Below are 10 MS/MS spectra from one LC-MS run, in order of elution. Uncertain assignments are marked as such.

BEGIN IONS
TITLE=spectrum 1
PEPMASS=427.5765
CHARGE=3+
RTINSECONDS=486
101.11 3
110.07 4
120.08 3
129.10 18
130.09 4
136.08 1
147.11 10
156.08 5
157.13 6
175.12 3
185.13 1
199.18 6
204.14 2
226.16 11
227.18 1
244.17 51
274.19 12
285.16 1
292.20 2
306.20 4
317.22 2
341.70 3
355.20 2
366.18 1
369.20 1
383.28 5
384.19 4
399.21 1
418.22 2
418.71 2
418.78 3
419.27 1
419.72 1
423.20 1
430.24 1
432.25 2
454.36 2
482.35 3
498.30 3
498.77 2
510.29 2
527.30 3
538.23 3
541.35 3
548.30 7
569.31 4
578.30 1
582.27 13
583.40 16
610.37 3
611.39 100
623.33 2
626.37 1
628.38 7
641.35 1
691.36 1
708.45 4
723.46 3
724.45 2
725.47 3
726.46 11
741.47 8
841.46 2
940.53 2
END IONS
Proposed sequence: RQTPASLPPASR (moderate, 80%)
Fragment matches: 175.12 y1, 527.30 y5, 510.29 b10^2+, 355.20 y7-18^2+, 623.33 b6-18, 498.77 y10^2+, 641.35 b6, 430.24 y4, 369.20 b7-17^2+

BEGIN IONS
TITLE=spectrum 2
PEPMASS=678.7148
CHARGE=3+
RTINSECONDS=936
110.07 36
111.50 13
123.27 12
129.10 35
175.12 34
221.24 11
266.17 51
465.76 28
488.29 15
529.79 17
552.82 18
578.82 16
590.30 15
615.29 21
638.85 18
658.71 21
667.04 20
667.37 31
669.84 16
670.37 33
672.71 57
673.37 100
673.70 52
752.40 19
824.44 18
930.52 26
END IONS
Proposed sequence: VIRDGVVVHEGNIDSLRR (weak, 60%)
Fragment matches: 672.71 precursor-18^3+, 266.17 y4^2+, 110.07 imm H, 175.12 y1, 465.76 y8^2+, 930.52 y8, 752.40 b14^2+, 552.82 b10^2+, 824.44 y15-18^2+, 488.29 b9^2+, 590.30 y10-17^2+

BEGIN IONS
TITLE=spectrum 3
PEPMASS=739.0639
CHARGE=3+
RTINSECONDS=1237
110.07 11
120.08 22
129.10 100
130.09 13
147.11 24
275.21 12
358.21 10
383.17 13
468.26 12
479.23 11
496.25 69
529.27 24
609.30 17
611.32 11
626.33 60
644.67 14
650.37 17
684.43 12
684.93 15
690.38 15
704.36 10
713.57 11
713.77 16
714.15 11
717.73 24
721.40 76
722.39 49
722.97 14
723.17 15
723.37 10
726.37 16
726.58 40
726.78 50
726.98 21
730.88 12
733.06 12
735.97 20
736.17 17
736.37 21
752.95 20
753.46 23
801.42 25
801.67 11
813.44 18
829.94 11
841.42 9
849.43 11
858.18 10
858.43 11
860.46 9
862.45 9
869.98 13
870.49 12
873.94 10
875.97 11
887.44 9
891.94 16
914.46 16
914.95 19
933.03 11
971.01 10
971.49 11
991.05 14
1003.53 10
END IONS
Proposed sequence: FGMDM[Oxidation]IHSPNRLTTPLIKK (weak, 45%) or FGM[Oxidation]DMIHSPNRLTTPLIKK (weak, 40%)
Too few site-determining ions to place the modification firmly.
Organism: Acididesulfobacillus acetoxydans
Fragment matches for the first candidate: 129.10 y1-18, 147.11 y1, 717.73 precursor-64^3+, 120.08 imm F, 752.95 y13^2+, 914.46 b16^2+, 684.93 y12^2+ isotope, 130.09 y1-17, 275.21 y2, 684.43 y12^2+, 733.06 precursor-18^3+, 110.07 imm H, 971.01 b17^2+

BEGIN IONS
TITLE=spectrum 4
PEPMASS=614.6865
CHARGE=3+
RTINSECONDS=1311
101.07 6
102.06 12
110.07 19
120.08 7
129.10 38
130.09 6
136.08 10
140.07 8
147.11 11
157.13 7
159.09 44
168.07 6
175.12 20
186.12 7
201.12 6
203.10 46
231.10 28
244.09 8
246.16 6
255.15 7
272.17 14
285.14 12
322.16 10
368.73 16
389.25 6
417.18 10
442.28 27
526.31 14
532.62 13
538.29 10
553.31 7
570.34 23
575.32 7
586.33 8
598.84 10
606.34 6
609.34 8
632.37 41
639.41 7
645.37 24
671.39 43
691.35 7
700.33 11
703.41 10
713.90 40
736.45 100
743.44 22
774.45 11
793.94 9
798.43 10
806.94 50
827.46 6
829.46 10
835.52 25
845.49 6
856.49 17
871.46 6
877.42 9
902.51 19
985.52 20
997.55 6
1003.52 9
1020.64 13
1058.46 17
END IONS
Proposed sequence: KKDVLDQLGAAAETVKR (strong, 90%)
Theoretical neutral mass: 1841.0371 Da; Mass error: +0.3 ppm; Organism: Acididesulfobacillus acetoxydans
Fragment matches: 632.37 y5, 129.10 b2^2+, 175.12 y1, 902.51 y9, 102.06 imm E, 774.45 y7, 703.41 y6, 827.46 b7, 845.49 y8, 101.07 imm Q
Further peaks fit a co-eluting peptide: TEWYNEGKVPLHTLR, 3+, precursor 614.99. Ions: 231.10 b2, 389.25 y3, 417.18 b3, 526.31 y4, 736.45 y6, 835.52 y7

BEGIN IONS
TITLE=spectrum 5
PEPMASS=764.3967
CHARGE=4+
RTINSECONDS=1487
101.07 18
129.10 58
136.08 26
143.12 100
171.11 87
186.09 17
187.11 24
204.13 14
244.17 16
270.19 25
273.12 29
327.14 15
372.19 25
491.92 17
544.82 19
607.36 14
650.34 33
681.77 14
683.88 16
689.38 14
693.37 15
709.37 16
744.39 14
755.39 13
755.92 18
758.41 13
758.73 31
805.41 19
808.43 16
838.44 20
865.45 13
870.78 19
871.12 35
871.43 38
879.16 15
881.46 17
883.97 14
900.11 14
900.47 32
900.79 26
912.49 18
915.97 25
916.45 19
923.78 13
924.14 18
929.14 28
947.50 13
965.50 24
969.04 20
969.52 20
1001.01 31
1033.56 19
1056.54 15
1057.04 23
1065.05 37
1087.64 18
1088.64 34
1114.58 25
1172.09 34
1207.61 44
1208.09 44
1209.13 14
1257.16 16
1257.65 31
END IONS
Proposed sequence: AVVSGQVADVQAVTDKTVNQYSVTM[Oxidation]KDGK (strong, 90%)
Theoretical neutral mass: 3053.5339 Da; Mass error: +7.8 ppm; Organism: Acididesulfobacillus acetoxydans
Fragment matches: 143.12 a2, 171.11 b2, 129.10 y1-18, 1207.61 y22^2+, 1065.05 y19^2+, 1172.09 y21^2+, 1001.01 y18^2+, 1257.65 y23^2+ isotope, 273.12 int SGQ, 929.14 y26^3+, 136.08 imm Y, 270.19 b3, 915.97 y16^2+, 372.19 int VSGQ, 1114.58 y20^2+, 187.11 y2-17, 965.50 y17^2+, 1057.04 y19-17^2+ isotope, 838.44 y23^3+, 805.41 y22^3+, 101.07 imm Q, 881.46 y8, 1257.16 y23^2+, 1056.54 y19-17^2+, 204.13 y2, 900.11 y25^3+, 865.45 y15^2+

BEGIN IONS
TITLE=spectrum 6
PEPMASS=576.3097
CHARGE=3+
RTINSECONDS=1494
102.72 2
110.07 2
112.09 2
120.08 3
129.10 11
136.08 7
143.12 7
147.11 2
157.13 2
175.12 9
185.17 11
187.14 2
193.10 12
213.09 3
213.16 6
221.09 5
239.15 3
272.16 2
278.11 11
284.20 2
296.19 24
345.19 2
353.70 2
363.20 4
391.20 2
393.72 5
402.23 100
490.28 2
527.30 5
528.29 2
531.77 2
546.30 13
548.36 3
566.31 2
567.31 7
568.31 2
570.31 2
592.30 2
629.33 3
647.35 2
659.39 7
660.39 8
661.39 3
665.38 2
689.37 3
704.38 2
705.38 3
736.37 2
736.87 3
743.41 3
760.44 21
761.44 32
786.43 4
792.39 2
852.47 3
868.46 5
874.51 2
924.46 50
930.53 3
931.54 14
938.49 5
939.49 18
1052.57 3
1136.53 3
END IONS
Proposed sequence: VRYFVSGDPDLFRR (very strong, 99%)
Theoretical neutral mass: 1725.8951 Da; Mass error: +7.0 ppm; Organism: Acididesulfobacillus acetoxydans
Fragment matches: 402.23 y6^2+, 924.46 b8, 296.19 y4^2+, 175.12 y1, 136.08 imm Y, 393.72 y6-17^2+, 786.43 y6-17, 120.08 b2-17^2+, 239.15 b2-17, 689.37 y5-17, 1136.53 b10, 213.09 int DP, 736.87 y12^2+ isotope, 570.31 precursor-18^3+, 112.09 imm R-17, 345.19 y5-17^2+, 391.20 int FVSG, 566.31 b4, 531.77 y9^2+, 736.37 y12^2+, 353.70 y5^2+, 665.38 b5

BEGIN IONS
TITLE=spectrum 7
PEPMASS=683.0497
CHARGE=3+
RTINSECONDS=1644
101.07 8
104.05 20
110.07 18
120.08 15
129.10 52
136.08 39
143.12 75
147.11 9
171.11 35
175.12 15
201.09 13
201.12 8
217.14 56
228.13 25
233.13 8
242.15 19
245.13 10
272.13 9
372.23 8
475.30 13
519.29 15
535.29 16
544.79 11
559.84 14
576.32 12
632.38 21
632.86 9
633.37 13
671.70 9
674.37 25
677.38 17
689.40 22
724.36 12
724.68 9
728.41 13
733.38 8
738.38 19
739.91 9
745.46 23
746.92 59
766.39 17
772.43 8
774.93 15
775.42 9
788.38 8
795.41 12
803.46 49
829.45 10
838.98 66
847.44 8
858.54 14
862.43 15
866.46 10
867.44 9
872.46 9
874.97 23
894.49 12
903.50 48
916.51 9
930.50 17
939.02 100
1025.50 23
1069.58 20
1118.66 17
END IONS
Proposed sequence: GIAEAIDLLYNRKDTARK (very strong, 99%)
Theoretical neutral mass: 2046.1222 Da; Mass error: +2.5 ppm; Organism: Acididesulfobacillus acetoxydans
Fragment matches: 939.02 y16^2+, 143.12 a2, 838.98 y14^2+, 746.92 y12^2+, 129.10 y1-18, 803.46 y13^2+, 903.50 y15^2+, 136.08 imm Y, 171.11 b2, 689.40 y11^2+, 242.15 b3, 930.50 y16-17^2+, 677.38 precursor-17^3+, 633.37 y10^2+ isotope, 201.09 int AE, 475.30 y4, 576.32 y9^2+, 894.49 y15-18^2+, 147.11 y1, 272.13 int AEA, 632.86 y10^2+

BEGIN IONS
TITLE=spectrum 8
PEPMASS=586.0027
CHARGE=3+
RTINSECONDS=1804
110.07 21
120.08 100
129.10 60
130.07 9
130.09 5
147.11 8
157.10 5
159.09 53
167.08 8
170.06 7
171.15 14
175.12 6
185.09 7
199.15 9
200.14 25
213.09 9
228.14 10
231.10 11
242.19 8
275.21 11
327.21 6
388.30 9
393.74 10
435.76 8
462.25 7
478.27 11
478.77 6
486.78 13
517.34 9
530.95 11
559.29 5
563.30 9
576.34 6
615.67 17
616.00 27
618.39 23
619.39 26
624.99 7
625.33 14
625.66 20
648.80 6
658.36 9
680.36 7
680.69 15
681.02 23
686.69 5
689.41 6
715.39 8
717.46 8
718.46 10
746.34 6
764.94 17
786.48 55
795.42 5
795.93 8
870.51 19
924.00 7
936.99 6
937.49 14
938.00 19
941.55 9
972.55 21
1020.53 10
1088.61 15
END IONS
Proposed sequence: NLVGQGVFAPLIDREK (strong, 90%)
Theoretical neutral mass: 1754.9679 Da; Mass error: +10.4 ppm; Organism: Acididesulfobacillus acetoxydans
Fragment matches: 120.08 imm F, 129.10 y1-18, 200.14 a2, 870.51 y7, 764.94 y14^2+, 1088.61 y9, 228.14 b2, 130.07 y2-17^2+, 941.55 y8, 147.11 y1, 715.39 y13^2+, 435.76 y7^2+, 327.21 b3, 130.09 y1-17

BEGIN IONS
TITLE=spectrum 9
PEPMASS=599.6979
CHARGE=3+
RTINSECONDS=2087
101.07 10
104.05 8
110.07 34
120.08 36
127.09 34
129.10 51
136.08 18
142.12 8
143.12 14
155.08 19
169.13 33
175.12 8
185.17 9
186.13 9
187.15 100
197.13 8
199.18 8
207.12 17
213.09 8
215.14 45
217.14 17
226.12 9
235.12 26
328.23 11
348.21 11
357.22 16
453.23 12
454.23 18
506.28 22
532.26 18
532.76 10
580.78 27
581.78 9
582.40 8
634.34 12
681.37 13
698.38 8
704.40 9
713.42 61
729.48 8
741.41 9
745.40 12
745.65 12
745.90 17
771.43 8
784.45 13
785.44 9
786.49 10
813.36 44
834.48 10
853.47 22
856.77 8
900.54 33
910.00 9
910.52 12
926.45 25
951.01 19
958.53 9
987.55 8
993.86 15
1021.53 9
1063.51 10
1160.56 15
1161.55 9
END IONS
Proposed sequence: GGLKILFGNLAPEGAVIK (strong, 90%)
Theoretical neutral mass: 1796.0560 Da; Mass error: +8.8 ppm
Fragment matches: 713.42 y7, 129.10 y1-18, 120.08 imm F, 900.54 b9, 357.22 y7^2+, 348.21 y7-18^2+, 786.49 b8, 582.40 b6, 729.48 b7

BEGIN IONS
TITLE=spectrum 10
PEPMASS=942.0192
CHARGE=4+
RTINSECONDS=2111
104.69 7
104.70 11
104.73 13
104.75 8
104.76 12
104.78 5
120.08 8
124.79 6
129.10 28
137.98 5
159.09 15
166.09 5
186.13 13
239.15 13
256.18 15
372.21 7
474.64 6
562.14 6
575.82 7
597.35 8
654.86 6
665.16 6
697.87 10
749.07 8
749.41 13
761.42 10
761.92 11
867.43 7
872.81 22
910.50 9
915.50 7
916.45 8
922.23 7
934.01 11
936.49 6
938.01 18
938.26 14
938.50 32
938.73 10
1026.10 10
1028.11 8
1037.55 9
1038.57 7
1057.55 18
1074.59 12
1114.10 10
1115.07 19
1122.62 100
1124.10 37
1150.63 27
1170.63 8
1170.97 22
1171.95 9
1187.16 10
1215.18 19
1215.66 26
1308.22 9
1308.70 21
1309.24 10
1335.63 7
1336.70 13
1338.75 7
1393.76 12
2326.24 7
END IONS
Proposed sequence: VRPPFPAQSGLWGKPTNINNVETWANVPHILRR (weak, 60%)
Fragment matches: 1122.62 y19^2+, 1150.63 b11, 1170.97 y31^3+ isotope, 1215.18 y21^2+, 159.09 imm W, 256.18 b2, 1336.70 b12, 239.15 b2-17, 1393.76 b13, 761.92 b14^2+ isotope, 761.42 b14^2+, 1114.10 y19-17^2+, 1308.22 y22^2+, 1037.55 b10, 1170.63 y31^3+, 120.08 imm F, 597.35 b5, 575.82 b11^2+, 372.21 int WGK

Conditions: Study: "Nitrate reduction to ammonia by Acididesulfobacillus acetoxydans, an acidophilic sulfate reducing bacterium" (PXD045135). The sample was prepared from Acididesulfobacillus acetoxydans. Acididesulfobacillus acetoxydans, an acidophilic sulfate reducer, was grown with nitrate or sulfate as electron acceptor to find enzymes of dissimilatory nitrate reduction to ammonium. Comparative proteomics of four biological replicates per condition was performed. Experimental condition: strain: DSM 29876; material: cells; medium: anoxic basal medium with glycerol and yeast extract; time: mid-exponential phase; treatment: sulfate as electron acceptor (20 mM sulfate). Proteolysis was carried out with trypsin. The fragmentation method was HCD, and the measurements were made on Orbitrap Exploris 480.